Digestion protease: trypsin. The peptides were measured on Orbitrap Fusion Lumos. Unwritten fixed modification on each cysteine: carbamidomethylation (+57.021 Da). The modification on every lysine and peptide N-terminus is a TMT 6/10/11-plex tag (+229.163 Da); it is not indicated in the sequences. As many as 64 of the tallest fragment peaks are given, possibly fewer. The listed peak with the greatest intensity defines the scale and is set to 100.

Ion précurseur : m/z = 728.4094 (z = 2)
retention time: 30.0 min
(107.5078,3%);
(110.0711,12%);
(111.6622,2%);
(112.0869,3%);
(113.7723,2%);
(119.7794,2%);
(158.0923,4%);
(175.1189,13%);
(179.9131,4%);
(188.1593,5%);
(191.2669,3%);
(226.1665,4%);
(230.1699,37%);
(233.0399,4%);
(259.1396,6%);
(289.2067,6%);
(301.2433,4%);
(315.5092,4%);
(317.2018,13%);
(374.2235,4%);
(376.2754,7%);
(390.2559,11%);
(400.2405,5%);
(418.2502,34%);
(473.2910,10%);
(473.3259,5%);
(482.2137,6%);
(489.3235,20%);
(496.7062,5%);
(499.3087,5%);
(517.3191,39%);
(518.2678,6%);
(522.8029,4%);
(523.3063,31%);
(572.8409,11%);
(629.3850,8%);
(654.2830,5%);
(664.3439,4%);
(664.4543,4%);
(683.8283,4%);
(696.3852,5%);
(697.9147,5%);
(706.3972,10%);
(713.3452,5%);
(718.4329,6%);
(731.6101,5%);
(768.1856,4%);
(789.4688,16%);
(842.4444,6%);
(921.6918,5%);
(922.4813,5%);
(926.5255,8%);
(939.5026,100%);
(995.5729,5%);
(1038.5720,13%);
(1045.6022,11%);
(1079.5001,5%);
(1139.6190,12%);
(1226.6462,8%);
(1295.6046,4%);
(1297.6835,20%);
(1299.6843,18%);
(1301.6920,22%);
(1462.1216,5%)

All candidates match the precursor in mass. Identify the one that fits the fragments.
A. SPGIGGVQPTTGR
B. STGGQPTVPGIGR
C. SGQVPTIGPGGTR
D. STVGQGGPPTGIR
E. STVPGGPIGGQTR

E, which is STVPGGPIGGQTR. Matched b and y fragment ions: 3 for A, 6 for B, 4 for C, 7 for D and 10 for E.

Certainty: 99%
Assigned peaks: 112.09 immonium R-NH3 | 158.09 y1-NH3 | 175.12 y1 | 230.17 intact tag | 259.14 y2-NH3 | 289.21 a1 | 317.20 b1 | 390.26 a2 | 400.24 b2-H2O | 418.25 b2 | 489.32 a3 | 499.31 b3-H2O | 517.32 b3 | 518.27 y5 | 842.44 y9 | 922.48 y10-NH3 | 939.50 y10 | 995.57 b9 | 1038.57 y11 | 1139.62 y12